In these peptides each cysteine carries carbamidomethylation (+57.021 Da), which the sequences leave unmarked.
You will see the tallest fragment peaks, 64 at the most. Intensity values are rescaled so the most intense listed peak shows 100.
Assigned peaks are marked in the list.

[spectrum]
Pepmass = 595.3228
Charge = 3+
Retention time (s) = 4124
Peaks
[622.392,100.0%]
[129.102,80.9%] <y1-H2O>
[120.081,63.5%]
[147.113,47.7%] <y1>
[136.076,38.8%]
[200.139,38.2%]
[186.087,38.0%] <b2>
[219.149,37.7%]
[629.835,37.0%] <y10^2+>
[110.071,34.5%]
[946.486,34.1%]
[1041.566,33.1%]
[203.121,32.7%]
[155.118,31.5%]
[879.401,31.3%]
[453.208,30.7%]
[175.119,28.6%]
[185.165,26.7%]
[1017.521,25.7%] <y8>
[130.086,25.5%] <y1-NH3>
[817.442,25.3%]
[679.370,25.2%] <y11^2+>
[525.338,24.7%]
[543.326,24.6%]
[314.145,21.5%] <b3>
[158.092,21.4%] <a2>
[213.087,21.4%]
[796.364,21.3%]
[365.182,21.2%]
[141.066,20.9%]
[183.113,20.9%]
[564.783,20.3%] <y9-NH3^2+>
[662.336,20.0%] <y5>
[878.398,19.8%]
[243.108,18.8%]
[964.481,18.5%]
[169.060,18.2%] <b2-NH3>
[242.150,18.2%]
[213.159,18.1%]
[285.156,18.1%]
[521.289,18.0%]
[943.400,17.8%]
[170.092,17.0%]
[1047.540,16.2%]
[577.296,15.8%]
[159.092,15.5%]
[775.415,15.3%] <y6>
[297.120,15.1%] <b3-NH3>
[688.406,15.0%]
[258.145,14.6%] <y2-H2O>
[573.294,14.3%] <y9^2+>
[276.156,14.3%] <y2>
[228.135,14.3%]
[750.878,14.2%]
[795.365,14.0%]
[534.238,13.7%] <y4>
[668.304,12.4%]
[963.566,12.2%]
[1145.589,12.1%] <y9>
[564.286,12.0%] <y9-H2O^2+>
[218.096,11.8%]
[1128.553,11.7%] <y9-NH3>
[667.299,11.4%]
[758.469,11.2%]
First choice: ANQLVLQNQLKEEEK (confident)
PTMs: none
Molecular formula: C76H130N22O27
Theoretical neutral mass: 1782.9476 Da
Precursor mass error: -0.6 ppm
Backbone bonds with an ion: 11 of 14
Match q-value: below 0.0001
Species: Mus musculus
Order taken from the database: A1-N2, N8-Q9

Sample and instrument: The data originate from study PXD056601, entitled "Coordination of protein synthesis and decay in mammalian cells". The sample derives from Mus musculus. The protease here was trypsin. Spectra were acquired by HCD fragmentation; the instrument was Orbitrap Exploris 480.